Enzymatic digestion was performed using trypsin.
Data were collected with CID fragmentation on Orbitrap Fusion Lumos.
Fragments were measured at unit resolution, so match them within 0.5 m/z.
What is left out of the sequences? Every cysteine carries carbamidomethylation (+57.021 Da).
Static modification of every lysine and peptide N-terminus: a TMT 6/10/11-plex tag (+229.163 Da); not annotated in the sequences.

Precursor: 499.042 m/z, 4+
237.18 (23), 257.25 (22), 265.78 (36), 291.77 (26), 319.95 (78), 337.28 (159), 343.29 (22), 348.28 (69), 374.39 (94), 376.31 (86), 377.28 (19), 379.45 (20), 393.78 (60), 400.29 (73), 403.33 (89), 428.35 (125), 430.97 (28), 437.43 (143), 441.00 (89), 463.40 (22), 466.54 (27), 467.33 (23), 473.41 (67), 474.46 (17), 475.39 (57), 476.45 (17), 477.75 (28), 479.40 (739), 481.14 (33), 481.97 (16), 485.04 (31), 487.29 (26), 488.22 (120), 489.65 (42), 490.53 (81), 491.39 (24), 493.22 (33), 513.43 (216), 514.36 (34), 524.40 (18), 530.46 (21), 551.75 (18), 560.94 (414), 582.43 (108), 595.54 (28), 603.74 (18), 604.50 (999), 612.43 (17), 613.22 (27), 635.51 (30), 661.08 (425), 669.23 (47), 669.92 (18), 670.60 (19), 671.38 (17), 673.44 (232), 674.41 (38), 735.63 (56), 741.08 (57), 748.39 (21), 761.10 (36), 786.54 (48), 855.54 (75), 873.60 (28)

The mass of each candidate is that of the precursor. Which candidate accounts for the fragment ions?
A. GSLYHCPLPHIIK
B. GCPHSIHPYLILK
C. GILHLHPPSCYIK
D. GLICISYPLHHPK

Best fit: D
Looking at matched b and y ions, we get 9 for A, 5 for B, 6 for C and 19 for D.

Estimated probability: 0.99
Identified fragments: 337.28 is b4 2+ | 374.39 is y4 2+ or y7 3+ | 376.31 is y1 | 377.28 is y1 isotope | 400.29 is b2 | 403.33 is y8 3+ | 428.35 is b6-H2O 2+ | 437.43 is b6 2+ | 441.00 is y9 3+ | 473.41 is y2 | 474.46 is y2 isotope | 479.40 is y6 2+ | 513.43 is b3 | 514.36 is b3 isotope | 560.94 is y7 2+ | 604.50 is y8 2+ | 661.08 is y9 2+ | 673.44 is b4 | 674.41 is b4 isotope | 741.08 is y10 2+ | 761.10 is b11 2+ | 786.54 is b5 | 855.54 is b6-H2O | 873.60 is b6